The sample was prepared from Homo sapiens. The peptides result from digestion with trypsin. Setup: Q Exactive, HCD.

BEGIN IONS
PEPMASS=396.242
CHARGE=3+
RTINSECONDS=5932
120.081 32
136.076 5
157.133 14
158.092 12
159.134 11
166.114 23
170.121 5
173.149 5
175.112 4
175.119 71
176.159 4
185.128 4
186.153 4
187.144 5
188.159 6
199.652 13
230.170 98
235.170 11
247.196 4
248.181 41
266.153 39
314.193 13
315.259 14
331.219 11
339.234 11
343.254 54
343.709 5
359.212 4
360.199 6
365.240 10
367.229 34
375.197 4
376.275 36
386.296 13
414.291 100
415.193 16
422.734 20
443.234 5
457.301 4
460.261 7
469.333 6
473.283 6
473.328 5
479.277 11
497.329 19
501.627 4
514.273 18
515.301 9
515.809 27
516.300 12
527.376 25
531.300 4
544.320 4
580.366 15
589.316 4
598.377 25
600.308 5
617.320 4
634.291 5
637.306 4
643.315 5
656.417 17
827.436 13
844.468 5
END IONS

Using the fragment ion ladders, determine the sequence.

The precursor has m/z 396.242 and charge 3+, which gives a neutral mass of 1185.704 Da.

The y series goes from the C-terminus, and its starting value is water plus a proton (19.018):
y1 175.119: +156.101 = R
y2 331.219: +156.100 = R
y3 460.261: +129.042 = E
y4 531.300: +71.039 = A
y? 844.468: +313.168 = a stretch of undetermined residues
Intact peptide (MH+) less the final y ion: 342.24 = L/I with the terminal +229.16

b series, read from the N-terminus, starting from a proton (1.007):
b1 343.254: +342.247 = L/I with the terminal +229.16
b2 414.291: +71.037 = A
b3 527.376: +113.085 = L/I
b4 656.417: +129.041 = E

Assigned peptide [TMT6plex]-LAIEAERR, theoretical mass 1185.703 Da. Caveat: nothing in these steps tells L from I.

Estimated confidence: 0.99
Peak annotations:
157.13	internal AI-CO
158.09	y1-NH3
166.11	y2^2
175.12	y1
185.13	internal AI
230.17	whole tag
266.15	y4^2
314.19	y2-NH3
315.26	a1
331.22	y2
343.25	b1
386.30	a2
414.29	b2
422.73	y7^2
443.23	y3-NH3
460.26	y3
514.27	y4-NH3
527.38	b3
531.30	y4
643.32	y5-NH3
656.42	b4
827.44	y7-NH3
844.47	y7